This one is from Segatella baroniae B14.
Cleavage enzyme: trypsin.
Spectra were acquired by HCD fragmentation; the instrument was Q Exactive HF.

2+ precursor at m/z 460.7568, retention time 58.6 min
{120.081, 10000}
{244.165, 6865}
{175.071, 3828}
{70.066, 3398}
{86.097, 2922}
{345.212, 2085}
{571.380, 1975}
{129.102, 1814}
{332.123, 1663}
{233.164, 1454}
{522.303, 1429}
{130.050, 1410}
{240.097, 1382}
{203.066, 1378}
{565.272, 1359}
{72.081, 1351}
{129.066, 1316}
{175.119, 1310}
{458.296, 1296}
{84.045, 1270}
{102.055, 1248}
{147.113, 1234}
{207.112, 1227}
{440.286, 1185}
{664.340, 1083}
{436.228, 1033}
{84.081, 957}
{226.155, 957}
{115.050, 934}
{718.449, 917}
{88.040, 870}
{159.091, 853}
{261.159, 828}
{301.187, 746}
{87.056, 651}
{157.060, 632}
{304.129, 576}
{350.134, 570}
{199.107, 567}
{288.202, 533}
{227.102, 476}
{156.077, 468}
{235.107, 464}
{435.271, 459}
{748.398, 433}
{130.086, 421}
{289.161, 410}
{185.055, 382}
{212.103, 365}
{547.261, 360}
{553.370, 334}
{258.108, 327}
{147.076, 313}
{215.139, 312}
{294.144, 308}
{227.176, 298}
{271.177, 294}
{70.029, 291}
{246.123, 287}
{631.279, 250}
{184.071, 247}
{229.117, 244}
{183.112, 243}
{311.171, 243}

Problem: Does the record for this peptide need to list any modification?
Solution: No, there is none to report.

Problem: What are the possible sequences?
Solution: DSFLLTPK
Posterior probability: 99%
Close rivals: n/a

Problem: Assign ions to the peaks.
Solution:
immonium P 70.066
immonium K-NH3 84.081
immonium L/I 86.097
a1 88.040
immonium F 120.081
y1-H2O 129.102
y1-NH3 130.086
y1 147.113
a2 175.071
b2-H2O 185.055
int(TP) 199.107
b2 203.066
int(SF-CO) 207.112
int(LT) 215.139
y2-H2O 226.155
int(LL) 227.176
int(FL-CO) 233.164
int(SF) 235.107
y2 244.165
int(FL) 261.159
b3-H2O 332.123
y3 345.212
b3 350.134
y4-H2O 440.286
y4 458.296
y5-H2O 553.370
y5 571.380
y6 718.449

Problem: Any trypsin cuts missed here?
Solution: Missed cleavages: none.

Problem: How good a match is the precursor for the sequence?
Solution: Theoretical m/z 460.7580; mass error -2.6 ppm.

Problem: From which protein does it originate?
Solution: Cardiolipin synthase (cls, D8DWP6), residues 391 to 398.

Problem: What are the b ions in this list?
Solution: b2 and b3.